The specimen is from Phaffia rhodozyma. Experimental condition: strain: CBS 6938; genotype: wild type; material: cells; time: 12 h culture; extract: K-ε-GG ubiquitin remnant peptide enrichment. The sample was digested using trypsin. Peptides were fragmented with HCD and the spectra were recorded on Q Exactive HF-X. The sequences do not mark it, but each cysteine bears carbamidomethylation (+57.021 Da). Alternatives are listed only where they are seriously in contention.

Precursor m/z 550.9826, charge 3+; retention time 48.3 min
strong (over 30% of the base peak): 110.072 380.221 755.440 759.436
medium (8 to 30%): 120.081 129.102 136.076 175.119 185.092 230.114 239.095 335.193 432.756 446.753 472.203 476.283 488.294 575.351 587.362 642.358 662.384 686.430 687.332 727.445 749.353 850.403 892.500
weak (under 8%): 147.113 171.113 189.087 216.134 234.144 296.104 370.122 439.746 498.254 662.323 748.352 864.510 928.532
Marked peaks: 110.072 [immonium H] | 175.119 [y1] | 185.092 [PS internal] | 189.087 [ST internal] | 380.221 [y7^2] | 439.746 [y8-H2O^2] | 446.753 [b8^2] | 476.283 [y4] | 575.351 [y5] | 642.358 [b6] | 662.384 [y6] | 727.445 [a7] | 755.440 [b7] | 759.436 [y7] | 864.510 [a8] | 892.500 [b8]
Ranking: {"TRLPSSLHPSVISTR": "99%"}
Modified residues: none
Elemental formula: C71H123N23O22
Theoretical neutral mass: 1649.9213 Da
Share of listed intensity explained: 63%
Bonds covered: 7 of 14
Protein match: Protein kinase (A0A0F7SKL6)
Location: 1074-1088